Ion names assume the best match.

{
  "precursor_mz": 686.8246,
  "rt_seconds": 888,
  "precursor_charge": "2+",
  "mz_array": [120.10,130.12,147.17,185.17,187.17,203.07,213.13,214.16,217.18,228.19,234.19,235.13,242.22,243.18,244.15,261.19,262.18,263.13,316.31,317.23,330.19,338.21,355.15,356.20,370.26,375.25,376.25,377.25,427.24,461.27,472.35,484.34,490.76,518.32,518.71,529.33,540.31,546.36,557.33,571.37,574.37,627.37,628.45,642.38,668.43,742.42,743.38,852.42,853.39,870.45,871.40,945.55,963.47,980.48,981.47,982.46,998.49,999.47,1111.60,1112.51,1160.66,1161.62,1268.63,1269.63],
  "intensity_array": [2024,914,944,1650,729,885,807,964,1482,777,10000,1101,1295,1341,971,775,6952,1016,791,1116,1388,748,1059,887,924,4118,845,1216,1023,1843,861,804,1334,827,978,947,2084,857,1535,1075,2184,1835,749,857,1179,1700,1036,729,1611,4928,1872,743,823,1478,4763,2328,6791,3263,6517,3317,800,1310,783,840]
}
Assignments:
147.17,y1 +K
377.25,y3 +TE
540.31,y4 +Y
627.37,y5 +S
742.42,y6 +D
870.45,y7 +Q
998.49,y8 +Q
1111.60,y9 +I
262.18,b2 +NF
375.25,b3 +I
130.12,y1-NH3
852.42,y7-H2O
853.39,y7-NH3
980.48,y8-H2O
981.47,y8-NH3
234.19,a2
120.10,Imm-F
376.25,b3 M+1
628.45,y5 M+1
743.38,y6 M+1
871.40,y7 M+1
982.46,y8-NH3 M+1
999.47,y8 M+1
1112.51,y9 M+1
Sequences that fit: {"NFIQQDSYTEK": "very high"}
PTMs: none
Molecular formula: C60H89N15O22
Monoisotopic mass: 1371.6307 Da
Mass error: +2.9 ppm
Explained intensity: 63%
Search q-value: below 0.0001
Source protein: Ribulose-phosphate 3-epimerase (Nmar_0299, A9A411)
Measured neutral mass: 1371.635 Da
Stretches of unproven order: N1-F2, T9-E10

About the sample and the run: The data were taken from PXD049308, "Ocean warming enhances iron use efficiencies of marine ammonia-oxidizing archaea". The biological material was derived from Nitrosopumilus maritimus SCM1. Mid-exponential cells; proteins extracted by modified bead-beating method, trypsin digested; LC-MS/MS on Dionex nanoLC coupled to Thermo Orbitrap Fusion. Sample conditions: strain: SCM1; material: whole cells; medium: trace metal clean medium with 1 mM ammonia. The protease used was trypsin. Which instrument? Orbitrap Fusion. Fragment masses are of low resolution, good to about 0.5 m/z.